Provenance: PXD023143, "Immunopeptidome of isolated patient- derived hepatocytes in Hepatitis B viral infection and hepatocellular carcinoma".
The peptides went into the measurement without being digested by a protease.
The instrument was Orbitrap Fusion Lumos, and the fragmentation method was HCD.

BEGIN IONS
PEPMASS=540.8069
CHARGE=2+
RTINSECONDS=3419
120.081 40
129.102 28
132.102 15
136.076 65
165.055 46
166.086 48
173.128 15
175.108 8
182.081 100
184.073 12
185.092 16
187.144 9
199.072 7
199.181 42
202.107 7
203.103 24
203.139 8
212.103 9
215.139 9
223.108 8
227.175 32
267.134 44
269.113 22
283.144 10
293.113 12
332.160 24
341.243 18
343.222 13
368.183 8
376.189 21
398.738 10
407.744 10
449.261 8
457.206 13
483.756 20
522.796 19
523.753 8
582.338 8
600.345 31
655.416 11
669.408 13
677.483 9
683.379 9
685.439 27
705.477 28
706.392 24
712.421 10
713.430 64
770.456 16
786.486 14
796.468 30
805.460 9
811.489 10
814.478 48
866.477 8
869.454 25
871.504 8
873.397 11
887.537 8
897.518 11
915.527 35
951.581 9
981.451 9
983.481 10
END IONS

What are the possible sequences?
TLRQTITTF
Assignment confidence: 0.99
Alternative assignments: none

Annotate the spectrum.
imm. F: 120.081
y1: 166.086
a2: 187.144
b2: 215.139
y2: 267.134
y3: 368.183
b7-H2O++: 398.738
b7++: 407.744
b8-H2O++: 449.261
b5-H2O: 582.338
b5: 600.345
a6: 685.439
b6: 713.430
a7: 786.486
b7-H2O: 796.468
b7: 814.478
y7: 866.477
a8: 887.537
b8-H2O: 897.518
b8: 915.527

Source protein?
Nuclear receptor coactivator 4 (NCOA4, Q13772), residues 146 to 154.